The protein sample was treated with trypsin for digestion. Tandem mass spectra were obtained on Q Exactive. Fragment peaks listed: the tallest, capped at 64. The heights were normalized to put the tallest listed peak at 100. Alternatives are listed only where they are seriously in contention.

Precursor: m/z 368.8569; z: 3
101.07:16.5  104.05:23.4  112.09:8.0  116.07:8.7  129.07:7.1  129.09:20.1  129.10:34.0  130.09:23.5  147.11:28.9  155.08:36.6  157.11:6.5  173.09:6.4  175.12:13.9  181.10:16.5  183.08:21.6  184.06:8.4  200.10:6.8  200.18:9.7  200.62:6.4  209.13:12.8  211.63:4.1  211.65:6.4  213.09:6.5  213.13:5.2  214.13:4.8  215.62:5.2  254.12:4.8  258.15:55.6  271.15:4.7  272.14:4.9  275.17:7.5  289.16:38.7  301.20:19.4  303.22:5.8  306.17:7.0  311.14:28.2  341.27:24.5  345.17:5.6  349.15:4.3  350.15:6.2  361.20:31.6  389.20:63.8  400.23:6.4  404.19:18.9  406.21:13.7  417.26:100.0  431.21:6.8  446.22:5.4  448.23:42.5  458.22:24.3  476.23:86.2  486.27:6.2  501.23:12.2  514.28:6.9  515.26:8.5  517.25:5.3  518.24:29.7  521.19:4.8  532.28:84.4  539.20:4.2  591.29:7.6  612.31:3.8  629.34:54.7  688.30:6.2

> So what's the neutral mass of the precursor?
The expression (m/z − 1.00728) × 3 evaluates to 1103.549 Da.

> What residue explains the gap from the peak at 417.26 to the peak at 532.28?
The observed gap, 115.02, agrees with the residue mass of asparagine (N) with deamidation, 115.03.

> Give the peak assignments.
104.05: M immonium
112.09: R-17 immonium
129.10: y1-18
130.09: y1-17
147.11: y1
200.62: y3-17^2
209.13: y3^2
213.09: internal PN(+0.98)
258.15: b2
271.15: internal NR
303.22: y2
361.20: a3
389.20: b3
400.23: y3-17
417.26: y3
448.23: a4
458.22: b4-18
476.23: b4
514.28: y4-18
515.26: y4-17
532.28: y4
612.31: y5-17
629.34: y5
688.30: b6

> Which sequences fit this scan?
RTMSPN(+0.98)NRK, probability 0.99

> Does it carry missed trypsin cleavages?
2, after R1 and R8.